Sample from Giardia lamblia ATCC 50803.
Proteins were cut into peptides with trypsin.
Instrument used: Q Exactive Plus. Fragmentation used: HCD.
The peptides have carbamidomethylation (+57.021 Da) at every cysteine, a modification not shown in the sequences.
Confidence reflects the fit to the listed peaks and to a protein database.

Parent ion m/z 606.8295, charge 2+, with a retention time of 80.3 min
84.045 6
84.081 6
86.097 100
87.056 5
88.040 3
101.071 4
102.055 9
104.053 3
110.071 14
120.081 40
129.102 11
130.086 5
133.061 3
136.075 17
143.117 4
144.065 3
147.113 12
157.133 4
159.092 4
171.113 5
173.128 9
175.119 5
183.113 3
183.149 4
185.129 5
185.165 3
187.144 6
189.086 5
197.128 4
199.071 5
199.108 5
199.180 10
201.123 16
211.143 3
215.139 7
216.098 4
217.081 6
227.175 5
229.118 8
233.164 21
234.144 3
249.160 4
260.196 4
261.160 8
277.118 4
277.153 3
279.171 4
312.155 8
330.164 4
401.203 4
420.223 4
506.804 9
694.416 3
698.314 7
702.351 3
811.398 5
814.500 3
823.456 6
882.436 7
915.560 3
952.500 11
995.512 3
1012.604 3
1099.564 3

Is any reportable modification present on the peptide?
None.

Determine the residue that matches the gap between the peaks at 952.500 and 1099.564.
Between the peaks lies a gap of 147.064, matching phenylalanine (F), for which the residue mass is 147.068.

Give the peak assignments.
84.045 → immonium E-H2O
84.081 → immonium K-NH3
86.097 → immonium L/I
102.055 → immonium E
120.081 → immonium F
129.102 → y1-H2O
130.086 → y1-NH3
136.075 → immonium Y
147.113 → y1
157.133 → LA-CO internal
173.128 → SL-CO internal
183.113 → SL-H2O internal
185.129 → LA internal
201.123 → SL internal
233.164 → a2
249.160 → YL-CO internal
260.196 → y2
261.160 → b2
277.118 → FE internal
277.153 → YL internal
694.416 → y6
823.456 → y7
952.500 → y8
1099.564 → y9

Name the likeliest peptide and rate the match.
LFEESLAYLK (99%)
Further peaks fit a co-eluting peptide: DTLAIYDWSK, 2+, precursor 606.30. Ions: b2 217.081, y2 234.144, b3 330.164, b4 401.203, y3 420.223, y5 698.314, y6 811.398, y7 882.436